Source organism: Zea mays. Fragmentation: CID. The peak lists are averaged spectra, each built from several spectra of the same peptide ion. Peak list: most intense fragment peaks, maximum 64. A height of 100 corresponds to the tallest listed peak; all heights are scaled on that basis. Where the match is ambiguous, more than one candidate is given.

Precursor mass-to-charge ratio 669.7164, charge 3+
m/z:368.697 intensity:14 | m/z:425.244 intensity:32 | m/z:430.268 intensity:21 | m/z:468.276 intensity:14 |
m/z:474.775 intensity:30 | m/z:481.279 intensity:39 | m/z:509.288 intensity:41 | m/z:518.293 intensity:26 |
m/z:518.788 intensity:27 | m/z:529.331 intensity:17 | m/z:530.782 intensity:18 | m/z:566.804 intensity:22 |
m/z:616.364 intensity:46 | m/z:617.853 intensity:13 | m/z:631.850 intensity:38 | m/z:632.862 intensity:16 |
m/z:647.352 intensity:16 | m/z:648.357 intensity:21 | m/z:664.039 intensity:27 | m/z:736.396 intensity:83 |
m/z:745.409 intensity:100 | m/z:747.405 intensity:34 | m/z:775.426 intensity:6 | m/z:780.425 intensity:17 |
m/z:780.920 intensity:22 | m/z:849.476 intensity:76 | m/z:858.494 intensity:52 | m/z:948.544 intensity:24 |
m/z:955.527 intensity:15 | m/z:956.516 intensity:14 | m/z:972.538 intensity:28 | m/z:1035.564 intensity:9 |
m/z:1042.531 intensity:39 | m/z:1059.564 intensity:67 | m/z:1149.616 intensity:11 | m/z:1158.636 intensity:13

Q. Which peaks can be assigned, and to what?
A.
430.268  y4
529.331  y5 +V
616.364  y6 +S
745.409  y7 +Q(+0.98)
858.494  y8 +L
972.538  y9 +N
1059.564  y10 +S
1158.636  y11 +V
481.279  b4
736.396  b7 +PSA
368.697  b7++
849.476  b8 +L
425.244  b8++
948.544  b9 +V
474.775  b9++
1035.564  b10 +S
518.293  b10++
1149.616  b11 +N
631.850  b12++ +L
1042.531  y10-NH3
647.352  b6-H2O
509.288  b10-H2O++
566.804  b11-NH3++
780.425  b15-H2O++
780.920  b15-NH3++
664.039  prec-NH3+++
468.276  int(PSALV)
518.788  b10++ 13C

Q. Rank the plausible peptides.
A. RNPLPSALVSNLQ(+0.98)SVLAAR, 99%

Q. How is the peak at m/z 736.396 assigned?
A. Ion: b7. m/z: 736.396. Corresponds to the first 7 residues (RNPLPSA), charge 1+.